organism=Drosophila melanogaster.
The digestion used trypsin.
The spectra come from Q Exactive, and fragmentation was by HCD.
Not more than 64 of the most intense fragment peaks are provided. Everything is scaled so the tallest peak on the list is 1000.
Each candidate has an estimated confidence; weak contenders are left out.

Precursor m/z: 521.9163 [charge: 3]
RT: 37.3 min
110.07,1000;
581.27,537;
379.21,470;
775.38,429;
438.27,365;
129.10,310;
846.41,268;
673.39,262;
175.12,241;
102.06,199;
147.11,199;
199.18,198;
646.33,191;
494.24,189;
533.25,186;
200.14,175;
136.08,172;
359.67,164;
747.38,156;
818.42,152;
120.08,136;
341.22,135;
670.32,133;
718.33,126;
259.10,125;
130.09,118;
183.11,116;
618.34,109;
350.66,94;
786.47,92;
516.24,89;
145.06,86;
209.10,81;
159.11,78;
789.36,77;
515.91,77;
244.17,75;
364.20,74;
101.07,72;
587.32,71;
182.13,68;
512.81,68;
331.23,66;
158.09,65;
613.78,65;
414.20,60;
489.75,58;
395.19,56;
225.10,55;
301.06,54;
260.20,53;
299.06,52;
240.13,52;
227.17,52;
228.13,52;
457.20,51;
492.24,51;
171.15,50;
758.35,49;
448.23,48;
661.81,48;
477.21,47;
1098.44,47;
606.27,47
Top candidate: RMTGSLEAHSN[+0.9840]GFR
Certainty: 99%
PTMs: deamidation on N11 | Calculated mass: 1562.7260 Da | Mass error: +0.7 ppm | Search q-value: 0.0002 | Taxon: Drosophila melanogaster | Precursor neutral mass: 1562.727 Da | Stretches of unproven order: R1-S5, G12-F13
Peak identities: 110.07 = H immonium | 581.27 = y5+ | 379.21 = y3+ | 775.38 = b7+ | 846.41 = b8+ | 175.12 = y1+ | 102.06 = E immonium | 646.33 = b6+ | 494.24 = y4+ | 533.25 = b5+ | 359.67 = y6++ | 747.38 = a7+ | 818.42 = a8+ | 120.08 = F immonium | 718.33 = y6+ | 618.34 = a6+ | 350.66 = y6-H2O++ | 145.06 = int(GS) | 209.10 = int(AH) | 789.36 = y7+ | 515.91 = precursor-H2O+++ | 158.09 = y1-NH3+ | 395.19 = y7++ | 225.10 = int(HS) | 492.24 = b9++ | 758.35 = b7-NH3+ | 477.21 = y4-NH3+